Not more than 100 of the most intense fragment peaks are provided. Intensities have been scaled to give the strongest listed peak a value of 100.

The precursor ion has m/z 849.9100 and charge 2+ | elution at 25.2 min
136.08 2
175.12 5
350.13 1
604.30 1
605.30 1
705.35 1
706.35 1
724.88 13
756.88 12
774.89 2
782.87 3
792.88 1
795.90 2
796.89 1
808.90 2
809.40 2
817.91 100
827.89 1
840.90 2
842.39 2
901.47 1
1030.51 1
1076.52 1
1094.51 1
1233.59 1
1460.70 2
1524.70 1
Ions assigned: 136.08 Y immonium | 175.12 y(1) | 350.13 b(3) | 604.30 y(5) | 605.30 b(5) | 705.35 y(6) | 724.88 y(12)-CH4SO²⁺ | 756.88 y(12)²⁺ | 817.91 precursor-CH4SO²⁺ | 840.90 precursor-H2O²⁺ | 901.47 y(8)-CH4SO | 1030.51 y(9)-CH4SO | 1094.51 y(9) | 1233.59 y(10)-NH3 | 1460.70 b(13)-CH4SO | 1524.70 b(13)
Candidate: ADYVREM[+15.9949]LTTQAER (90%)
Modified residues: oxidation on M7
Elemental formula: C70H115N21O26S
Calculated mass: 1697.8043 Da
Precursor error: +0.7 ppm
Explained intensity: 89%
Bonds covered: 6 of 13
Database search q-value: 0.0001
From protein: Myosin regulatory light chain 2, ventricular/cardiac muscle isoform (MYL2, P10916)
Species: Homo sapiens
Observed mass: 1697.805 Da
Stretches of unproven order: A1-D2, V4-R5, E6-L8, T10-E13

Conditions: The sample was sourced from Homo sapiens. Experimental condition: material: right atrium biopsy; clinical group: mitral valve regurgitation; fraction: 2. Proteins were digested with trypsin. Instrument: Q Exactive, HCD.